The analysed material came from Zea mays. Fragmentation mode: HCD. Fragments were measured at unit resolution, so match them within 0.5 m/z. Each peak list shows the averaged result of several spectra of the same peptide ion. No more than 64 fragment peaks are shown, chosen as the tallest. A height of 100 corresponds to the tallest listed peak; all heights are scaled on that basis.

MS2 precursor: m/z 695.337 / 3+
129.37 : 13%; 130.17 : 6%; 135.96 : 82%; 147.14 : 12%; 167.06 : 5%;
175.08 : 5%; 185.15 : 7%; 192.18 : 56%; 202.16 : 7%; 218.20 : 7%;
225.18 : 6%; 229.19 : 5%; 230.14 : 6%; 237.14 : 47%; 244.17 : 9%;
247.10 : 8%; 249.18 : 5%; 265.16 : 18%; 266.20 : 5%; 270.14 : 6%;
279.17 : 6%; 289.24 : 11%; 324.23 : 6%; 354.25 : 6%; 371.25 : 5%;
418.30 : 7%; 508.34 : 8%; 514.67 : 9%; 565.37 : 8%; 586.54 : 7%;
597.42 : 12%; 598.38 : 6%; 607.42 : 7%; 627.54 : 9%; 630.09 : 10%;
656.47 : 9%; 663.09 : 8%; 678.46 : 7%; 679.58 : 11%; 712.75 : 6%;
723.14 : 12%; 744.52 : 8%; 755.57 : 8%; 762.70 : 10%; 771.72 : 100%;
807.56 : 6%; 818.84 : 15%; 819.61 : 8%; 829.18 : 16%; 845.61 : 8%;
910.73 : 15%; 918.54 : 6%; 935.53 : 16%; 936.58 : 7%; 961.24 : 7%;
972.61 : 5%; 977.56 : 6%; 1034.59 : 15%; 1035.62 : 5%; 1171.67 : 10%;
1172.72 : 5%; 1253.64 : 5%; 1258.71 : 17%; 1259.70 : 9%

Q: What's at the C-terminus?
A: Lysine (K)

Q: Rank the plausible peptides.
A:
* YTYDPSVSHVQELFEAAK (prob. 99%)

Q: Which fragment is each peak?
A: 135.96 = Y immonium, 147.14 = y1, 218.20 = y2, 237.14 = a2, 247.10 = b2-H2O, 265.16 = b2, 289.24 = y3, 418.30 = y4, 514.67 = y14^3, 565.37 = y5, 586.54 = y10^2, 630.09 = y11^2, 678.46 = y6, 679.58 = y12^2, 723.14 = y13^2, 771.72 = y14^2, 807.56 = y7, 829.18 = y15^2, 910.73 = y16^2, 918.54 = y8-NH3, 935.53 = y8, 936.58 = y8 M+1, 1034.59 = y9, 1035.62 = y9 M+1, 1171.67 = y10, 1172.72 = y10 M+1, 1258.71 = y11, 1259.70 = y11 M+1

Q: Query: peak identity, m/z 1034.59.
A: The ion y9 accounts for m/z 1034.59: the last 9 residues (VQELFEAAK), charge 1+.

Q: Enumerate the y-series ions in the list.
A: y1, y2, y3, y4, y5, y6, y7, y8, y9, y10, y11, y12, y13, y14, y15 and y16.